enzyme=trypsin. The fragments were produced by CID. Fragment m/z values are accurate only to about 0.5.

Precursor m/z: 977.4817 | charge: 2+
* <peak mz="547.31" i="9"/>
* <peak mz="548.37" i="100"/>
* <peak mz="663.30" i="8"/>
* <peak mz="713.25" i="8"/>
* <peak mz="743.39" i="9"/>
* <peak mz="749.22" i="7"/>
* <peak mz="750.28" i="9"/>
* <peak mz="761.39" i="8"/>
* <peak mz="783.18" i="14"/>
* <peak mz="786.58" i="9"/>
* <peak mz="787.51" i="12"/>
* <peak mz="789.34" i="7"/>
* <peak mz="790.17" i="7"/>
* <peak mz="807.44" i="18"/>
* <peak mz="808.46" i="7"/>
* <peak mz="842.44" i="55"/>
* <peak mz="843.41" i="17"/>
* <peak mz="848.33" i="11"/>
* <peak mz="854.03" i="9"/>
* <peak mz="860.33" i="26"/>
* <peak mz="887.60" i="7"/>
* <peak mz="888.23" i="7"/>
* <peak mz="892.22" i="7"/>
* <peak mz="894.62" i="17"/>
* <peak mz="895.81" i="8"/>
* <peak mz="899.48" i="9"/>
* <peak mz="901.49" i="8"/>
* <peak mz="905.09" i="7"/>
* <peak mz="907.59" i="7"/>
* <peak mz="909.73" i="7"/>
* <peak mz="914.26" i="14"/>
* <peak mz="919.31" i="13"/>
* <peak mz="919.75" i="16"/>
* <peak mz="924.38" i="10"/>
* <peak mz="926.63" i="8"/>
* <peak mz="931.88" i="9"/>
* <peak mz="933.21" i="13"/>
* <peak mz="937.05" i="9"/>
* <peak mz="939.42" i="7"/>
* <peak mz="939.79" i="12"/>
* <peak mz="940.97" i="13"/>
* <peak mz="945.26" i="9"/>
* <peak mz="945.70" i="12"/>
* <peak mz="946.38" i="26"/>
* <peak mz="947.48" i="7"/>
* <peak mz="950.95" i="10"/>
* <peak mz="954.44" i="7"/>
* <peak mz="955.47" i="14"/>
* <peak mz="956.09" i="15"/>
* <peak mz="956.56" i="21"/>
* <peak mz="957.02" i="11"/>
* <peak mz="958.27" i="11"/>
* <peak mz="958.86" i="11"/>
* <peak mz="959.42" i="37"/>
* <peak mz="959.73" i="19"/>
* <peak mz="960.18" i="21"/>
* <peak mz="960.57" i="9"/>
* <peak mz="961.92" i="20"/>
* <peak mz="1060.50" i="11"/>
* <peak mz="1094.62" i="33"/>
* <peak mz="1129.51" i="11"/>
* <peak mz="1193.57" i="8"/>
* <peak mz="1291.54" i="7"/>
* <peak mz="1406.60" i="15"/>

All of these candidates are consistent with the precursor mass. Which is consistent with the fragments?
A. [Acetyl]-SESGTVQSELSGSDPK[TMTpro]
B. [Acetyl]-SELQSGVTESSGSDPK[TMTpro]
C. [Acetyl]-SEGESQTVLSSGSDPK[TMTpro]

C. The b and y ion matches total 10 for A, 10 for B and 14 for C.

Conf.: 99%
Matched peaks: 548.37: y(2), 663.30: y(3), 761.39: b(7), 807.44: y(5), 808.46: y(5) iso1, 842.44: b(8)-H2O, 843.41: b(8)-H2O iso1, 860.33: b(8), 894.62: y(6), 895.81: y(6) iso1, 955.47: b(9)-H2O, 1060.50: b(10), 1094.62: y(8), 1129.51: b(11)-H2O, 1193.57: y(9), 1291.54: b(13), 1406.60: b(14)